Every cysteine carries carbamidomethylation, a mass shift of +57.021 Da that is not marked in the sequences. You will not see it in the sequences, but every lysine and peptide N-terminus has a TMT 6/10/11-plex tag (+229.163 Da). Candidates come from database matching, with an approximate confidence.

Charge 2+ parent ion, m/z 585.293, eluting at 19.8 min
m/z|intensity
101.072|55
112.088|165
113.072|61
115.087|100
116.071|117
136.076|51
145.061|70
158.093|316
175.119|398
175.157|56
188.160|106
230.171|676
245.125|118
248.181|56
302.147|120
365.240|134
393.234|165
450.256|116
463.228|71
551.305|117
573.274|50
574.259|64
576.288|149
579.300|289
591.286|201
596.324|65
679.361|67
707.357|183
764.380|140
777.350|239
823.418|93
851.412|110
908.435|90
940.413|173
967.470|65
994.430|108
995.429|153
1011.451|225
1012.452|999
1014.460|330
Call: YGEQGSGSR
Match probability: 99%
Mods: only the fixed ones
Formula: C45[13C]4H77N14[15N]O18
Source protein: Hornerin (Hrnr, Q8VHD8)
Neutral mass: 1168.571 Da
Order taken from the database: none
Ions assigned: Imm-Q at 101.072, Imm-R-NH3 at 112.088, Imm-Y at 136.076, int(GS) at 145.061, y1-NH3 at 158.093, y1 at 175.119, cleaved tag at 230.171, y2-NH3 at 245.125, y3-NH3 at 302.147, a1 at 365.240, b1 at 393.234, b2 at 450.256, y5 at 463.228, a3 at 551.305, y6-H2O at 573.274, y6-NH3 at 574.259, precursor-H2O++ at 576.288, b3 at 579.300, y6 at 591.286, a4 at 679.361, b4 at 707.357, b5 at 764.380, y8 at 777.350, a6 at 823.418, b6 at 851.412, b7 at 908.435

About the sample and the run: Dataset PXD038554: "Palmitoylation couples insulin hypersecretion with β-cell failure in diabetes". Source organism: Mus musculus. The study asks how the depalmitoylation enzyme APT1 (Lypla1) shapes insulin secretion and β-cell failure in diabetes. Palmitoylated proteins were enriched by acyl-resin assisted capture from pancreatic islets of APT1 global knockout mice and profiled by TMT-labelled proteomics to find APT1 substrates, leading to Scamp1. Recorded for this sample: material: pancreatic islets; extract: acyl-RAC palmitoylated protein enrichment. Protein cleavage by trypsin. The instrument was Q Exactive HF.